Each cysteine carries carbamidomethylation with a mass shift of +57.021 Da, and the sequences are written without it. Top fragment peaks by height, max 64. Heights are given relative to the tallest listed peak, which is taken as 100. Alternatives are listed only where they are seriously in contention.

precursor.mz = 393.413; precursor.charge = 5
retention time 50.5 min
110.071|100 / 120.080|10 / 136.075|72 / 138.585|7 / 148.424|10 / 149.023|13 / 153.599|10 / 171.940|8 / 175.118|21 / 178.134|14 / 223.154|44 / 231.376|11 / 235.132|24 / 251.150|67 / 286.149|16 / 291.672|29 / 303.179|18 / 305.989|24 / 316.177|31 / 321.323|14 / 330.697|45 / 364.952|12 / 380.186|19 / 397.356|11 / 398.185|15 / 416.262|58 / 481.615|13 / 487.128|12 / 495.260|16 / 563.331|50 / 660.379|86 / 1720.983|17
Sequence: HLM(ox)YLLEHLHPFLQR, near certain
Modifications: oxidation on M3 | Elemental formula: C92H139N25O21S | Protein: Beta-1,4-galactosyltransferase 4 (B4GALT4, O60513) | Protein positions: 136-150 | Protein's organism: Homo sapiens | Residues whose order the peaks leave open: H1-L2, Y4-H10
Fragment assignments: 110.071 immonium H | 120.080 immonium F | 136.075 immonium Y | 175.118 y1 | 223.154 a2 | 251.150 b2 | 286.149 y2-NH3 | 303.179 y2 | 330.697 y5 2+ | 398.185 b3 | 416.262 y3 | 563.331 y4 | 660.379 y5

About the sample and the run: The material is from Homo sapiens. The digesting enzyme was trypsin. The data were collected using HCD fragmentation.